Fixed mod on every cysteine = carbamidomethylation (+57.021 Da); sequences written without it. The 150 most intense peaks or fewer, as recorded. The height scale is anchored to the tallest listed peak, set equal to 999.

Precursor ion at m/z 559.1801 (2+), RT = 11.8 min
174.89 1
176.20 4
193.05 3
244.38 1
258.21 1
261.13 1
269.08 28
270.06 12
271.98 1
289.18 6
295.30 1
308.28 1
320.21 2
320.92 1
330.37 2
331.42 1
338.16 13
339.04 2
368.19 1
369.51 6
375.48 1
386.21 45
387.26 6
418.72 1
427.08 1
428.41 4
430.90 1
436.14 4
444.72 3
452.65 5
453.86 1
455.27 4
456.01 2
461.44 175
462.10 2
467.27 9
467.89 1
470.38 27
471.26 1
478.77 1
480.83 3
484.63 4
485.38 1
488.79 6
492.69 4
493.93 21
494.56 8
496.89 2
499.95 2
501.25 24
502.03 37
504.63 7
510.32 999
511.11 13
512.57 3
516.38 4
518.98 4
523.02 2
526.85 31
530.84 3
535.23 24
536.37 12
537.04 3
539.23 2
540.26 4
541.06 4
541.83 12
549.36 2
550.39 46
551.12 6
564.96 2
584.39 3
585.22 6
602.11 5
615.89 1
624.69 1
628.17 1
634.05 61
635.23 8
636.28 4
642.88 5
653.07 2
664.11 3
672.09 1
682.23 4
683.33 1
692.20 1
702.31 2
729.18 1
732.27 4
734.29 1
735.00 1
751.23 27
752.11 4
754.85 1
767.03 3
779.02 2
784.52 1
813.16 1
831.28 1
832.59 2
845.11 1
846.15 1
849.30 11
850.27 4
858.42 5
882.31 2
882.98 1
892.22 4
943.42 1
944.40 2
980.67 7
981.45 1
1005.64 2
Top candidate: HMS(+79.97)ES(+79.97)PNR (confidence 0.90)
Modifications: phosphorylation on S3 and phosphorylation on S5 | Calculated mass: 1116.3461 Da | Intensity explained: 67% | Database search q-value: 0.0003 | Protein's organism: Mus musculus
Fragment ions: 386.21 is y3, 269.08 is b2, 535.23 is y4-H2O, 751.23 is y6-H3PO4, 338.16 is b3-H3PO4, 634.05 is b5-H3PO4, 510.32 is parent-H3PO4²⁺, 550.39 is parent-H2O²⁺, 387.26 is y3 iso1, 635.23 is b5-H3PO4 iso1, 752.11 is y6-H3PO4 iso1

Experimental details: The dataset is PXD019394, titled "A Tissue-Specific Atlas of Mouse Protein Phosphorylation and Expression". Sample origin: Mus musculus. Sample details: run type: fraction series; material: testis; extract: phosphopeptides, SCX-IMAC enrichment; fraction: 7. Digestion: trypsin. The instrument was LTQ Orbitrap, and the fragmentation method was CID. Fragment tolerance: 0.5 m/z.